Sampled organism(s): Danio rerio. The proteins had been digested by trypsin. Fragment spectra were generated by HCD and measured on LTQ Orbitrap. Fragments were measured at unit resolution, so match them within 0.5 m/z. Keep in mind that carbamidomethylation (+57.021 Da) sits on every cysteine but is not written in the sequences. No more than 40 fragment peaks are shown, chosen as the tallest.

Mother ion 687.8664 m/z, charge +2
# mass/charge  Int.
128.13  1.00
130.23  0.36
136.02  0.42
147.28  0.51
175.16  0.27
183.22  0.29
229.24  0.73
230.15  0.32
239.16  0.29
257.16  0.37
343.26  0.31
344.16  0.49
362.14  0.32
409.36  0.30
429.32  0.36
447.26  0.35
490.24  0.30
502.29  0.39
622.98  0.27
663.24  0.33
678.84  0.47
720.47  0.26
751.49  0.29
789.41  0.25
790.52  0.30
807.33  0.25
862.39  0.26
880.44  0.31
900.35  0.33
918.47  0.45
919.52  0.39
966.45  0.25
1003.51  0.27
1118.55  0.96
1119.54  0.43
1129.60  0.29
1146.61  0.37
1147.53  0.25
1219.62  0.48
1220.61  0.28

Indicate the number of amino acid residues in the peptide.
The peptide is 12 residues long.

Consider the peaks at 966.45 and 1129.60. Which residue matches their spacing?
Gap: 163.15 | Match: tyrosine (Y) | Residue mass: 163.06

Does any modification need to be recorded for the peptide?
Affirmative: acetylation on the N-terminus.

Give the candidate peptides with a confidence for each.
(+42.01)-ITDSSGHILYVK, probability 85%

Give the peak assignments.
* 128.13 = a1
* 136.02 = imm Y
* 147.28 = y1
* 229.24 = a2
* 239.16 = b2-H2O
* 257.16 = b2
* 344.16 = a3
* 409.36 = y3
* 502.29 = y9 2+
* 678.84 = parent-H2O 2+
* 966.45 = b9
* 1003.51 = y9
* 1118.55 = y10
* 1119.54 = y10 isotope
* 1129.60 = b10
* 1219.62 = y11
* 1220.61 = y11 isotope